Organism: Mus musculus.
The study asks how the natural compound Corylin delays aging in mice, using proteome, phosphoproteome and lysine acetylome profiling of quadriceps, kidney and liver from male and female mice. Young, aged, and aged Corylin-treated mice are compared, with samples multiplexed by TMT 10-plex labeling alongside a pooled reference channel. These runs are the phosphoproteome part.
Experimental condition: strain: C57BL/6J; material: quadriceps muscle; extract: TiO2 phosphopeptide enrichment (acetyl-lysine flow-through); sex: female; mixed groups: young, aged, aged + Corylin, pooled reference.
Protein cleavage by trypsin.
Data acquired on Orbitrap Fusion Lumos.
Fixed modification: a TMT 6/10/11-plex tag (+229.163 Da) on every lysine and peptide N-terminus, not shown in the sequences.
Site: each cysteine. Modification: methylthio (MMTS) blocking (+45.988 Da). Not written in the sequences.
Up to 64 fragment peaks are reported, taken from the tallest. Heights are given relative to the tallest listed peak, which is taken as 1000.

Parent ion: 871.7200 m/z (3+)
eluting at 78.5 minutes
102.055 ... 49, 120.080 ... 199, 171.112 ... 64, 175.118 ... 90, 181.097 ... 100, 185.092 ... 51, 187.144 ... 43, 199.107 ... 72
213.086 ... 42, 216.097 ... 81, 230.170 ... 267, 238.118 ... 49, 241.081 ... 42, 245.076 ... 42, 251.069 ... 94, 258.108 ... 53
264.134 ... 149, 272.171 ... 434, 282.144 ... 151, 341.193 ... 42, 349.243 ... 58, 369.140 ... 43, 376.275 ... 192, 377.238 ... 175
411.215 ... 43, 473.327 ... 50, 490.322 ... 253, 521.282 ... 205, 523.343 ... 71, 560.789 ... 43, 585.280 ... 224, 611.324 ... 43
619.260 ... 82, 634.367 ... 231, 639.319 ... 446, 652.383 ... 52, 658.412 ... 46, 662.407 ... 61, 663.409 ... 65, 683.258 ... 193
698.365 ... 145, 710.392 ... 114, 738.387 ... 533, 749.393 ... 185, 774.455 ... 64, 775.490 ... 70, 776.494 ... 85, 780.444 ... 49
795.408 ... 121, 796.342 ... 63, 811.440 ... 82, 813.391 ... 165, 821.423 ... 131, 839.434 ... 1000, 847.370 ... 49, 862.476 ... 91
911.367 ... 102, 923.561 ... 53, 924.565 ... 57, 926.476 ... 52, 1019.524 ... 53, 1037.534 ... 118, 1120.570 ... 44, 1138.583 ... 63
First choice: FICVTPTTCSNTIDLPM(ox)S(ph)PR, 99%
Mods: oxidation on M17 and phosphorylation on S18 | Elemental formula: C104[13C]4H179N25[15N]O36PS5 | Theoretical neutral mass: 2612.1421 Da | Precursor error: -1.5 ppm | Intensity explained: 68% | Cleavages seen: 12 of 19 | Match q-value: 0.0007 | Measured neutral mass: 2612.138 Da | Stretches of unproven order: P6-T7, C9-I13, P16-S18
Ion assignments:
839.43  b5+
738.39  b4+
639.32  b3+
272.17  y2+
230.17  intact tag
490.32  b2+
585.28  y5-H3PO4+
120.08  imm(F)
683.26  y5+
377.24  b1+
813.39  y7-H3PO4+
698.37  y6-H3PO4+
821.42  b5-H2O+
1037.53  b7+
710.39  a4+
911.37  y7+
181.10  internal-TP-H2O
175.12  y1+
619.26  y5-CH4SO+
811.44  a5+
216.10  internal-NT
199.11  internal-TP
171.11  internal-TP-CO
1138.58  b8+
796.34  y6+
349.24  a1+
1019.52  b7-H2O+
926.48  y8-H3PO4+
847.37  y7-CH4SO+
1120.57  b8-H2O+
611.32  a3+
341.19  y3-H3PO4+